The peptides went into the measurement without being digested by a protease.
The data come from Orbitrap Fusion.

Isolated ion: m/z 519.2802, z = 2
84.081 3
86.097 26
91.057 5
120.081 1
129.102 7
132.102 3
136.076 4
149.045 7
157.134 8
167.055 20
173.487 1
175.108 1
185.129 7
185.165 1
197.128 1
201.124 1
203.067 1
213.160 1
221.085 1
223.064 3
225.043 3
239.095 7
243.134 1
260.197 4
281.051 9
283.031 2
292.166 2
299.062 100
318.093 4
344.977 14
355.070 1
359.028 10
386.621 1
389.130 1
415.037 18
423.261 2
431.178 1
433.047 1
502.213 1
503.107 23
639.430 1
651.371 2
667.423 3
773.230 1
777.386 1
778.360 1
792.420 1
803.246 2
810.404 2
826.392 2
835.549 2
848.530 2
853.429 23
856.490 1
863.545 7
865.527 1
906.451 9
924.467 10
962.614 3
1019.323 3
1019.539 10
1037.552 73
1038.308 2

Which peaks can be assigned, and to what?
84.081 -> Imm-K-17, 86.097 -> Imm-L/I, 132.102 -> y1, 136.076 -> Imm-Y, 157.134 -> a2, 185.129 -> b2, 260.197 -> y2, 318.093 -> SDD internal, 389.130 -> ASDD internal, 423.261 -> y3, 431.178 -> SDDL internal, 502.213 -> b5, 651.371 -> y5, 778.360 -> b7, 853.429 -> y7, 906.451 -> b8, 924.467 -> y8, 1037.552 -> precursor

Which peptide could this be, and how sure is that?
LASDDLYKL (prob. 99%)